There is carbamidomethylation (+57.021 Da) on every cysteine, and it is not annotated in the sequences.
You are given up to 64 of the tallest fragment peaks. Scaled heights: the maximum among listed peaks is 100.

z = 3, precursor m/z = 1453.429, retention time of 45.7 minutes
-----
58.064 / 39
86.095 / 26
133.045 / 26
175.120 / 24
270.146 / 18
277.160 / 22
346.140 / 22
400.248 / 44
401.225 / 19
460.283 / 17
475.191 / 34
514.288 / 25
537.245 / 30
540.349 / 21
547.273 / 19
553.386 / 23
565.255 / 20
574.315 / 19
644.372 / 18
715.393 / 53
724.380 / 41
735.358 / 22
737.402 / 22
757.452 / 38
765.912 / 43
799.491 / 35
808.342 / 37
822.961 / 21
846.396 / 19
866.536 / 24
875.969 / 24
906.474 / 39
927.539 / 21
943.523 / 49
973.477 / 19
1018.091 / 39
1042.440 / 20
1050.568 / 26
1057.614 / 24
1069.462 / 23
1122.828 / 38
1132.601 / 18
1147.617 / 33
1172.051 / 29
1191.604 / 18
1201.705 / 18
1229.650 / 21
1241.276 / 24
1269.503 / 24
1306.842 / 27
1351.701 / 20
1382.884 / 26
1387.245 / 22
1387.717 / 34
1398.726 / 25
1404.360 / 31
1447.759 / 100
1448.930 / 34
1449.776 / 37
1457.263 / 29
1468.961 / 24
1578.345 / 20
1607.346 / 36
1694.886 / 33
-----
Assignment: LAESFEMLILGRLIIGLFCGLCTGFVPMYIGEISPTALR (prob. 0.90)
Modified residues: only the fixed ones | Molecular formula: C200H321N47O53S4 | Explained intensity: 27% | Cleavages seen: 10 of 38 | Observed mass: 4357.265 Da
Ions assigned: 86.095 imm(L/I), 175.120 y1, 270.146 internal PTA, 460.283 y4, 644.372 y6, 715.393 y13-H2O^2, 724.380 y13^2, 737.402 b13^2, 757.452 y7, 808.342 b7, 875.969 y16^2, 943.523 y9, 1147.617 b10, 1447.759 y13

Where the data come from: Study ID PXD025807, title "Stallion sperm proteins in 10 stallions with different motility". The analysed material came from Equus caballus. Recorded for this sample: material: spermatozoa; method: reversed-phase UHPLC, positive ESI, Q-TOF, auto MS/MS, label-free. The proteins underwent trypsin digestion. The fragmentation method was CID.